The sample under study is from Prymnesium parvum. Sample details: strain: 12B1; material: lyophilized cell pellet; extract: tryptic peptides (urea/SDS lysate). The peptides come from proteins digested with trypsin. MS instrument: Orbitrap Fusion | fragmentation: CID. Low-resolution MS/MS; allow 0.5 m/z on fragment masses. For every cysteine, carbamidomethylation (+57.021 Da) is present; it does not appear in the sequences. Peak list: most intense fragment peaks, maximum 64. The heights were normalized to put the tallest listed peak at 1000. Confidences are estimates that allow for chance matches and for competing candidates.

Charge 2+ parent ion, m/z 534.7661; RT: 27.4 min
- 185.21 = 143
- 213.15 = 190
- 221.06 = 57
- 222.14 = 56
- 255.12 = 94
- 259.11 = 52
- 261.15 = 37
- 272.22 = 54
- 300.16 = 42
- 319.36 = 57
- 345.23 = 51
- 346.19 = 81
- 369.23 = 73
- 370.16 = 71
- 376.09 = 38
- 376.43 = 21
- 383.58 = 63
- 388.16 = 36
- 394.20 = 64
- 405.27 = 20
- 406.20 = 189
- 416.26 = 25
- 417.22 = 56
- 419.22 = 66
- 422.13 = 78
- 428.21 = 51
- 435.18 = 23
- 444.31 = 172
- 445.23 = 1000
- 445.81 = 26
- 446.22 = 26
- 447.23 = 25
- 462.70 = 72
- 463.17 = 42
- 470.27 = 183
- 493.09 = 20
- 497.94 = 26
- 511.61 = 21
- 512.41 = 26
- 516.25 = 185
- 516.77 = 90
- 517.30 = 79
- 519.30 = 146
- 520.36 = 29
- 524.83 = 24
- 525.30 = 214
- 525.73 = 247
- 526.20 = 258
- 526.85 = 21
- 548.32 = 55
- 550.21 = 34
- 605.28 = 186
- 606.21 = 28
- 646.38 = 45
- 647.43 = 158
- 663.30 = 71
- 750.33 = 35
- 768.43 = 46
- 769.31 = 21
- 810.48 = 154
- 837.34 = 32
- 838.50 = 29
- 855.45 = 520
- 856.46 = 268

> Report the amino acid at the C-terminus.
K, lysine.

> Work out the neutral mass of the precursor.
1067.518 Da, found by subtracting 1.00728 from the m/z and multiplying the difference by 2.

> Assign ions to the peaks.
b3 at 259.11, a4 at 394.20, y4 at 406.20, b4 at 422.13, y5 at 519.30, y5 isotope at 520.36, prec-18(2+) at 525.73, b5 at 550.21, y6 at 647.43, b6 at 663.30, b7 at 750.33, y7 at 810.48

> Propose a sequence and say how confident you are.
SGNYQLSTAK (99%)

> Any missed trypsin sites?
It has none.

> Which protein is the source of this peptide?
Cilia- and flagella-associated protein 43 (AB1Y20_017796, A0AB34JPR3), residues 681 to 690.

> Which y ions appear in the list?
y4, y5, y6 and y7.